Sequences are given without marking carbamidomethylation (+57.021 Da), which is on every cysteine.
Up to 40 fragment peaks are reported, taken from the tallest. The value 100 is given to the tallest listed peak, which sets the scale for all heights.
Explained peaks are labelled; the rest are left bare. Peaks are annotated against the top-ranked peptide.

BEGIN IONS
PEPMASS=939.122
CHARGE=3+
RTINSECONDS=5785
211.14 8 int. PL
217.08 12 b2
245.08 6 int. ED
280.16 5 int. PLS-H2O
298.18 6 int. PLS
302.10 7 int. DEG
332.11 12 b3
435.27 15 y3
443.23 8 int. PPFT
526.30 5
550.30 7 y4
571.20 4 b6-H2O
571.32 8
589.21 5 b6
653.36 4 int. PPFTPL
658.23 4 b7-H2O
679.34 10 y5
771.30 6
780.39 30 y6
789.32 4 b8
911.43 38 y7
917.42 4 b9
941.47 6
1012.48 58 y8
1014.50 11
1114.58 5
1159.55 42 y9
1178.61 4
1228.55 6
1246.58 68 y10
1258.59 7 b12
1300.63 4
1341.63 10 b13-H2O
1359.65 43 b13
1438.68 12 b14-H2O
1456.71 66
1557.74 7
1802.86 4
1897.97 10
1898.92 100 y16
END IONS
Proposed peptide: SEDEGASLKPPFTPLSFTMTEDLFR - very high, 99%
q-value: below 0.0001 | Organism: Sordaria macrospora | Neutral mass: 2814.344 Da | Residues whose order the peaks leave open: S1-E2, E4-A6, S7-L8, P10-F12, P14-L15, L23-R25

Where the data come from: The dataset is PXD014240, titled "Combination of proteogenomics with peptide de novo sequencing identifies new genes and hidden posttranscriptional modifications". The sample was taken from Sordaria macrospora. Experimental condition: strain: R19027 (wild type); genotype: wild type; genome: PRJNA391581; material: mycelium; time: 7 days; medium: BMM liquid medium; method: trypsin digestion, pH 8. Proteins were proteolysed with trypsin.